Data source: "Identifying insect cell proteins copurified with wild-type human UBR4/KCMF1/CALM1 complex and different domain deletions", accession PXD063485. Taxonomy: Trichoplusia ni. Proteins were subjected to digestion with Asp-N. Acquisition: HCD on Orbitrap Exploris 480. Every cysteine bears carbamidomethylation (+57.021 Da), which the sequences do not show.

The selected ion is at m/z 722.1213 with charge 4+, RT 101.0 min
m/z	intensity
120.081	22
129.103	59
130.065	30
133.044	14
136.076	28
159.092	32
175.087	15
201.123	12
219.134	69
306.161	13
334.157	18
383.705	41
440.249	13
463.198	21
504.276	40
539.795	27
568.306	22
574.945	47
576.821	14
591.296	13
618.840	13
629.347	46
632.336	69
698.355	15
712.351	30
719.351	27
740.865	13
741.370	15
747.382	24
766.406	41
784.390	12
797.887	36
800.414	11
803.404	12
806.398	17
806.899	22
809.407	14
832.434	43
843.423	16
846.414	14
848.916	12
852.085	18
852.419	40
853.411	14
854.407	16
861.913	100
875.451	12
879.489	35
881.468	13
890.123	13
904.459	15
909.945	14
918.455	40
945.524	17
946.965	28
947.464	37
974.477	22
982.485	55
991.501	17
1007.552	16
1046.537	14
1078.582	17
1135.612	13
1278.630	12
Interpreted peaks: y2+ = 219.134, b5+ = 629.347, b6+ = 766.406, b6++ = 383.705, b7+ = 879.489, b7++ = 440.249, b8+ = 1007.552, b8++ = 504.276, b9+ = 1078.582, b9++ = 539.795, b10+ = 1135.612, b10++ = 568.306, b11++ = 632.336, b12++ = 712.351, b13++ = 740.865, b14++ = 797.887, b15++ = 861.913, b15+++ = 574.945, b16++ = 918.455, b17++ = 946.965, b18++ = 982.485, b19++ = 1046.537, b22+++ = 852.085, y2-H2O+ = 201.123, b15-NH3++ = 853.411, b16-NH3++ = 909.945, int(FW-CO) = 306.161, int(FW) = 334.157, int(FWE) = 463.198, int(KFWE) = 591.296, imm. F = 120.081, imm. C(cam) = 133.044, imm. W = 159.092, b13++ 13C = 741.370, b22+++ 13C = 852.419, b17++ 13C = 947.464
Potential peptides:
1) MREIVHLQAGQCGNQIGAKFWEIIS (toss-up, 50%)
2) MREIVHIQAGQCGNQIGAKFWEIIS (toss-up, 50%)
The sequence fits with Ile and with Leu.
Observed mass: 2884.456 Da